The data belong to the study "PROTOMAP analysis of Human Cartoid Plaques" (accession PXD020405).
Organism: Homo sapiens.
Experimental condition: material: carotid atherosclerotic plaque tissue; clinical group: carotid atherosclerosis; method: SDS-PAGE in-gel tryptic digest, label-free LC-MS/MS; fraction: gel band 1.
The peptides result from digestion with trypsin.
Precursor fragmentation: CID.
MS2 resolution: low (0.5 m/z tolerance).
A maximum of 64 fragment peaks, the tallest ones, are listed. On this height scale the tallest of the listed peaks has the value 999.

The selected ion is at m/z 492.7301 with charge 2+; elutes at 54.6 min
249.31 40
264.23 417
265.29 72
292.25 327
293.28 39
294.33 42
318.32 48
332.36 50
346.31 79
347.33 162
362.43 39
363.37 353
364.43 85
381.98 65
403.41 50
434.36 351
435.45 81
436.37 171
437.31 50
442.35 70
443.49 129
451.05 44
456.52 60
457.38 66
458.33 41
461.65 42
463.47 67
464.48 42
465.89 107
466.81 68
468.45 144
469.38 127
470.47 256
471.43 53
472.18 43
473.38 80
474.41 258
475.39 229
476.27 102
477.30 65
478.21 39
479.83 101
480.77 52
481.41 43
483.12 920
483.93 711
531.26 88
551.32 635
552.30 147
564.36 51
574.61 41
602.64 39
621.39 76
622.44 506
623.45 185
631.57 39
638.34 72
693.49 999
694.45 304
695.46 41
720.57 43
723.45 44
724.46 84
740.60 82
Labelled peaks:
| m/z | ion |
|---|---|
| 347.33 | y_3 |
| 551.32 | y_5 |
| 622.44 | y_6 |
| 693.49 | y_7 |
| 292.25 | b_2 |
| 363.37 | b_3 |
| 434.36 | b_4 |
| 638.34 | b_6 |
| 695.46 | b_7 |
| 473.38 | b_5-H2O |
| 264.23 | a_2 |
| 364.43 | b_3 isotope |
| 435.45 | b_4 isotope |
| 552.30 | y_5 isotope |
| 623.45 | y_6 isotope |
| 694.45 | y_7 isotope |
Potential peptides:
  (cam)-AYAAGFGDR, probability 0.60
Observed mass: 983.446 Da